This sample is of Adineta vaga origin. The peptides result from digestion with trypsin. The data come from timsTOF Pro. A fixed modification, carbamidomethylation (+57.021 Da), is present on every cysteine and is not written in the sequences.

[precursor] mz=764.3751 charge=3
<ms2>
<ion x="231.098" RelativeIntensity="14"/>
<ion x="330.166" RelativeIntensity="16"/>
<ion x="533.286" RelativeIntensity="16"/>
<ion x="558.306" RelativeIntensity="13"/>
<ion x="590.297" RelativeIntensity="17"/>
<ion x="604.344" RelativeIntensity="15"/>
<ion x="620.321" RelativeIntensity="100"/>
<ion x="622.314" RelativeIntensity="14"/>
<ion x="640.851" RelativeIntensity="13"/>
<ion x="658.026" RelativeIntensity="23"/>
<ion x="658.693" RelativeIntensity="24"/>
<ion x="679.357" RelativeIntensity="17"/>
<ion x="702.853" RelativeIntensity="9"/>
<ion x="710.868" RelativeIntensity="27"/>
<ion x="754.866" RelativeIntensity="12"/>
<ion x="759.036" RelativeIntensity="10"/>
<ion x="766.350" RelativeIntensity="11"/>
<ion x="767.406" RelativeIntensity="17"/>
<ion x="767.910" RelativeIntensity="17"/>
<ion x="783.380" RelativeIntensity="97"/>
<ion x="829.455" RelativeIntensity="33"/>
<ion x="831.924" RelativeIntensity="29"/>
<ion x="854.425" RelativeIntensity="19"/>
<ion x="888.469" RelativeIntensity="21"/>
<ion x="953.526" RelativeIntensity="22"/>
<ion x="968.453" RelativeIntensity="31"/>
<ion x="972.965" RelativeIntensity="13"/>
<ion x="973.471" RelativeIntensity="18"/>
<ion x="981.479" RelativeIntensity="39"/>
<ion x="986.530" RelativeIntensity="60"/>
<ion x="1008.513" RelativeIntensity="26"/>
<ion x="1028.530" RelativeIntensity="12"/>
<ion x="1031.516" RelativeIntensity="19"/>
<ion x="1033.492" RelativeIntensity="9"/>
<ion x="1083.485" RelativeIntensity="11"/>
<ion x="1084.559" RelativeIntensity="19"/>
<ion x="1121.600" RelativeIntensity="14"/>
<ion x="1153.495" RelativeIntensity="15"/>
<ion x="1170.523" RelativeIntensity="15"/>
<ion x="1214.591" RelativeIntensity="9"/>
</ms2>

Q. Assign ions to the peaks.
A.
231.098	b2
330.166	b3
533.286	y4
620.321	y5
679.357	int(PPHLYA)
754.866	b14++
766.350	y6-NH3
783.380	y6
854.425	y7
968.453	y8
972.965	y17-NH3++
973.471	y17-NH3++ M+1
981.479	y17++
1008.513	b9
1083.485	y9
1121.600	b10
1153.495	y10-NH3
1170.523	y10

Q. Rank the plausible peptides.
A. TEVPPHLYAISDNAYSNMLR [99%]